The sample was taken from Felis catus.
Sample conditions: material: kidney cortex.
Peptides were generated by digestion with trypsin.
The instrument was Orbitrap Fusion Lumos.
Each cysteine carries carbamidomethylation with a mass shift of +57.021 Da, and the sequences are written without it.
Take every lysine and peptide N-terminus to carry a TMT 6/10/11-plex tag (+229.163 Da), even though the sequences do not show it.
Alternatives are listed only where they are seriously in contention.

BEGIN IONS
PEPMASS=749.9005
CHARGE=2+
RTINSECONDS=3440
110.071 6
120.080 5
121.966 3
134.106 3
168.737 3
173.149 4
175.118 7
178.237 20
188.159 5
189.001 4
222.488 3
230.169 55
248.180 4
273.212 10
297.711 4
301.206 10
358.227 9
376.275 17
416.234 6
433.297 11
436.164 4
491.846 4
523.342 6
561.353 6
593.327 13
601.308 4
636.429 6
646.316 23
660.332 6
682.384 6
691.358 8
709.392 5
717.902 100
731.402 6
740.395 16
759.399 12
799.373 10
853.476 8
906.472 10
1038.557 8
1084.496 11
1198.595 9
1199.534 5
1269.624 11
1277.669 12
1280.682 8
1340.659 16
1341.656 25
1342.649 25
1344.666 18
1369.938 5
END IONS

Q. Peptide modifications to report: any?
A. Modifications to report: none.

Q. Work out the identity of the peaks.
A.
mz,ion
376.275,y1
433.297,y2
593.327,y3
740.395,y4
853.476,y5
1038.557,y7
1198.595,y8
301.206,b1
646.316,b4
759.399,b5
906.472,b6
273.212,a1
731.402,a5
120.080,Imm-F
230.169,tag ion

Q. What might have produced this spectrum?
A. ACGQIFCGK (prob. 0.99)

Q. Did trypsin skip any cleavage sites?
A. No missed cleavages.

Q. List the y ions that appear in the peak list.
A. y1, y2, y3, y4, y5, y7 and y8.

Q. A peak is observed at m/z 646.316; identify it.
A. m/z 646.316 is labelled b4, which refers to the first 4 residues (ACGQ), charge 1+.